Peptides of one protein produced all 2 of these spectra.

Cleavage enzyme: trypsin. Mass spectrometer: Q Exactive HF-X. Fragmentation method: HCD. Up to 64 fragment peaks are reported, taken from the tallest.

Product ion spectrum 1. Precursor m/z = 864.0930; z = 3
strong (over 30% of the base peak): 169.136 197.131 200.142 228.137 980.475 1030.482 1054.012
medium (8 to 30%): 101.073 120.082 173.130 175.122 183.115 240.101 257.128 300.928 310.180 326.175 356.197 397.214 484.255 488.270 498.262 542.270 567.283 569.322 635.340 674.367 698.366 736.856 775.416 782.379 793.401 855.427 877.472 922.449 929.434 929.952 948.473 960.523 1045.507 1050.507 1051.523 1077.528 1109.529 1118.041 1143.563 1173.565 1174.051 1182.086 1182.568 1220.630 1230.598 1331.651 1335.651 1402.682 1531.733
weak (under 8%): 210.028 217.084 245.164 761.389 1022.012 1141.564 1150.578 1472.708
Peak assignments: y1 at 175.122; y6 at 674.367; y7 at 775.416; y8 at 922.449; y9 at 1050.507; y11 at 1220.630; y12 at 1335.651; y13 at 1472.708; y13 2+ at 736.856; y14 2+ at 793.401; y17 2+ at 929.952; y18 2+ at 980.475; y19 2+ at 1054.012; y20 2+ at 1118.041; b2 at 228.137; b3 at 356.197; b4 at 484.255; y18-CH4SO 2+ at 948.473; y19-CH4SO 2+ at 1022.012; y19-NH3 2+ at 1045.507; y20-NH3 2+ at 1109.529; y21-NH3 2+ at 1173.565; a2 at 200.142; int QQ at 257.128; immonium Q at 101.073; immonium F at 120.082
Rank 1: NIQQFTSADIHDAVQM(ox)TSVNQAR
Confidence: 99%

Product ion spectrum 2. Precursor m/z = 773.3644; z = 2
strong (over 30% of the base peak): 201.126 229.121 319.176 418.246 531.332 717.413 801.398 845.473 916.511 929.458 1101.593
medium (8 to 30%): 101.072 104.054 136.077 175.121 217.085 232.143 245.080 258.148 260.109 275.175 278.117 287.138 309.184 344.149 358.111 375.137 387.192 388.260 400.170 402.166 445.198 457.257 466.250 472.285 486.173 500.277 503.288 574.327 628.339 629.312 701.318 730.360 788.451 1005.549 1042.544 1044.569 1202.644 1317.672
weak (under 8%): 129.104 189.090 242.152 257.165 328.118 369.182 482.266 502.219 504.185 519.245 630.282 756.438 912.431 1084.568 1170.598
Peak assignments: y1 at 175.121; y2 at 232.143; y4 at 466.250; y5 at 629.312; y6 at 730.360; y7 at 801.398; y8 at 929.458; y9 at 1042.544; y10 at 1170.598; b2 at 245.080; b4 at 504.185; y8-NH3 at 912.431; b3-H2O at 358.111; b4-H2O at 486.173; a2 at 217.085; int DMQ at 375.137; immonium Q at 101.072; immonium M at 104.054; immonium Y at 136.077
Rank 1: EDMQLQATYSFGR
Confidence: 98%
Probably co-isolated: VEDTGQAGAWLVSGR/2 at m/z 773.40, with b2 at 229.121; y3 at 319.176; b3 at 344.149; y4 at 418.246; b4 at 445.198; b5 at 502.219; y5 at 531.332; b6 at 630.282; b7 at 701.318; y6 at 717.413; y7 at 788.451; y8 at 845.473; y9 at 916.511; y10 at 1044.569; y11 at 1101.593; y12 at 1202.644; y13 at 1317.672

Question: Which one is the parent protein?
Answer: N-acetylglucosamine-6-phosphate deacetylase (nagA, A0AB35G2M3, Leuconostoc gelidum).

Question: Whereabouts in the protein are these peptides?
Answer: NIQQFTSADIHDAVQMTSVNQAR (317-339), EDMQLQATYSFGR (363-375).

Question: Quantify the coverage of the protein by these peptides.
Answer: Residue count: 36 covered of 381 total (9%).